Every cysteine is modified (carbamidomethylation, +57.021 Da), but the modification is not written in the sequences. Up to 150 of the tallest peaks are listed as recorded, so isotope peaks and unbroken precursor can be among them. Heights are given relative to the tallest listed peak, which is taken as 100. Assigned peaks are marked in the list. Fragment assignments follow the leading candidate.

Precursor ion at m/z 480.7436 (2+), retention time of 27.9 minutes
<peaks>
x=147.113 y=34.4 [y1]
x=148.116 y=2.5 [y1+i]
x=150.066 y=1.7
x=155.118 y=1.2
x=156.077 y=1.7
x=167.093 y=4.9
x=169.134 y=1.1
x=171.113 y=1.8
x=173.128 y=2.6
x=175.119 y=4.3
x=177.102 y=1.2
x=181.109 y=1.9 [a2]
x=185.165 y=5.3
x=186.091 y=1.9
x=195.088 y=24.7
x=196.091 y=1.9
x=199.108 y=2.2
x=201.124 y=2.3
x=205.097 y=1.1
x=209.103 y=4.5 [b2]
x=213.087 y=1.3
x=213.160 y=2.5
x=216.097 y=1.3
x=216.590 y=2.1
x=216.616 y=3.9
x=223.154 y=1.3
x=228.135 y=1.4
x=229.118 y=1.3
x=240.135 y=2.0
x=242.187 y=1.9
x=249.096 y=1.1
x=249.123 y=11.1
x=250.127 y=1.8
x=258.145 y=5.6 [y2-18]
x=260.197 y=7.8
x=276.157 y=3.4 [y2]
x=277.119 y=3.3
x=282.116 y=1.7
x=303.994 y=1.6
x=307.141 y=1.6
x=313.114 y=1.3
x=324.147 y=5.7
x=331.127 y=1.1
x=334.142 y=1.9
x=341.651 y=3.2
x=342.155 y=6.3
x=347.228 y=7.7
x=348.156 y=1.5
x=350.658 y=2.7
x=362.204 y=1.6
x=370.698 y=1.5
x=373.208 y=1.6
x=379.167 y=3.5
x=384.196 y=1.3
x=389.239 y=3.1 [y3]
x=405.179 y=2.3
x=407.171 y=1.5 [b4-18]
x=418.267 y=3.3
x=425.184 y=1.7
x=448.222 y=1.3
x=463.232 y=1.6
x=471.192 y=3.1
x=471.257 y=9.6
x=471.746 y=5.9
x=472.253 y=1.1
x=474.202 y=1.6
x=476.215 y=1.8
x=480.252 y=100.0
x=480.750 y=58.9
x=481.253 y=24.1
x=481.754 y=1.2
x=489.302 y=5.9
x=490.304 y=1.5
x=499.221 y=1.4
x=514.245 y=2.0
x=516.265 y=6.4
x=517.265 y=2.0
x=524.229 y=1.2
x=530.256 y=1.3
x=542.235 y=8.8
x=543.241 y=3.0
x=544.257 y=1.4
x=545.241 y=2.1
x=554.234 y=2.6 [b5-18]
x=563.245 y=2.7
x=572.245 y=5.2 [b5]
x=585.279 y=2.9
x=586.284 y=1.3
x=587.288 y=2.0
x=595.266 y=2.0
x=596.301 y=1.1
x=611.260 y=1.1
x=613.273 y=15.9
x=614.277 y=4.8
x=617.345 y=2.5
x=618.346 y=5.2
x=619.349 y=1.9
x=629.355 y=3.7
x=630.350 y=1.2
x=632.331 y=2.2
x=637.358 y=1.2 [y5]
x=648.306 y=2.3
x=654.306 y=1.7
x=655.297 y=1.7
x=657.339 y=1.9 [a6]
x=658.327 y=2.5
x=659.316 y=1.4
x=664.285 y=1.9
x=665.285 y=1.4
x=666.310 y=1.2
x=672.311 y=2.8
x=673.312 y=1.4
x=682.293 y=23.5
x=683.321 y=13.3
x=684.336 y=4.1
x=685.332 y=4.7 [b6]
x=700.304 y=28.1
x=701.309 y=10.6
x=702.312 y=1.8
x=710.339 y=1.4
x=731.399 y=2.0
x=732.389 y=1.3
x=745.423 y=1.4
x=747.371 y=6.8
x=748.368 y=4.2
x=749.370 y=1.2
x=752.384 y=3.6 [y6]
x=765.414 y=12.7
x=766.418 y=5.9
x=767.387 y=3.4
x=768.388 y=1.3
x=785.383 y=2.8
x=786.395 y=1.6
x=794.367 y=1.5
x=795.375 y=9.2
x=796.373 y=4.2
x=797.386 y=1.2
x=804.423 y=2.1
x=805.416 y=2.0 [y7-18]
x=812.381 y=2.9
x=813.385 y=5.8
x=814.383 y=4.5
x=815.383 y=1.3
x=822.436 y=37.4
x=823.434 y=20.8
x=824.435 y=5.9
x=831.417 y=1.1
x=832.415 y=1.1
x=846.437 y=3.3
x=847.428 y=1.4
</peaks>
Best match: HADTFLEK
P(correct): 0.99
Mods: none
Chemical formula: C43H65N11O14
Share of listed intensity explained: 10%
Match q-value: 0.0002
Protein match: Inositol 1,4,5-trisphosphate-gated calcium channel ITPR2 (ITPR2, Q8WN96)
Location: 1470-1477
Species: Bos taurus
Observed mass: 959.473 Da
Further peaks fit a co-eluting peptide: LVVM(ox)QPEK, 2+, precursor 480.27. Ions: b2 = 213.16, y3 = 373.21, y5 = 648.31, y6 = 747.37, y7 = 846.44

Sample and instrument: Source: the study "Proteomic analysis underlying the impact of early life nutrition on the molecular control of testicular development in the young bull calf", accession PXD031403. The material is from Bos taurus. Conditions of this sample: material: testes parenchyma. Proteins were digested with trypsin. Peptides were fragmented with HCD and the spectra were recorded on Q Exactive.